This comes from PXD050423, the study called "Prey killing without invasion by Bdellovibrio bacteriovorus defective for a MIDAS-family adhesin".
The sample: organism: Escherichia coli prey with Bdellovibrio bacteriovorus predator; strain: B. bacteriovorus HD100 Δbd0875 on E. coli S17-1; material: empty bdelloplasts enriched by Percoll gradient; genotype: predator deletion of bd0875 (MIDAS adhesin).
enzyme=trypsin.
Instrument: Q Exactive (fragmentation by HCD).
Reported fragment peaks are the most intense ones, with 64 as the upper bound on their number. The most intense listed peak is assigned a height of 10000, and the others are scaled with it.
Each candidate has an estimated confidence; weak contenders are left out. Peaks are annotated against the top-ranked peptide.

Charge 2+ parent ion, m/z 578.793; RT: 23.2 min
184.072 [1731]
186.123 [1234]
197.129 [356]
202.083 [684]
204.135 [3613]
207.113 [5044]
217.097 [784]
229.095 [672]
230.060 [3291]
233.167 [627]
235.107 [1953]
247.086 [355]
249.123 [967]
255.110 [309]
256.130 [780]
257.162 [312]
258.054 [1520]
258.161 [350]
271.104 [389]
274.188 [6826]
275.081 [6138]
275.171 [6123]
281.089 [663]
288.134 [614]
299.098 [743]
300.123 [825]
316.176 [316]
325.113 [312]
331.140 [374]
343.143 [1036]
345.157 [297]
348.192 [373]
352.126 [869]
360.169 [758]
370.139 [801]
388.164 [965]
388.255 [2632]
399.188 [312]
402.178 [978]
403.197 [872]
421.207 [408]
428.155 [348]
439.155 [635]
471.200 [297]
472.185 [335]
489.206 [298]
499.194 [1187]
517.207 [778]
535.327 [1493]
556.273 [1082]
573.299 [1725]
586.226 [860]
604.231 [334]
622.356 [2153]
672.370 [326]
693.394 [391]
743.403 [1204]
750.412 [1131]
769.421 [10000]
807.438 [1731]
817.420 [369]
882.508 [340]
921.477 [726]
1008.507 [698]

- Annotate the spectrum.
  769.421: y7, 274.188: y2, 275.081: b2, 573.299: y5, 258.054: b2-NH3, 556.273: y5-NH3, 388.164: b3, 360.169: a3, 247.086: a2, 882.508: y8, 672.370: y6, 399.188: int(VPSD), 257.162: y2-NH3

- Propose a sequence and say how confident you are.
  C[Carbamidomethyl]NIPVPSDVR
P(correct): 99%

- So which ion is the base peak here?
  The identity of the m/z 769.421 peak is y7: the last 7 residues (PVPSDVR), charge 1+.

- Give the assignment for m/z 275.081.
  At m/z 275.081: b2, corresponding to the first 2 residues (CN), charge 1+.

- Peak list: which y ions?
  y2, y5, y6, y7 and y8.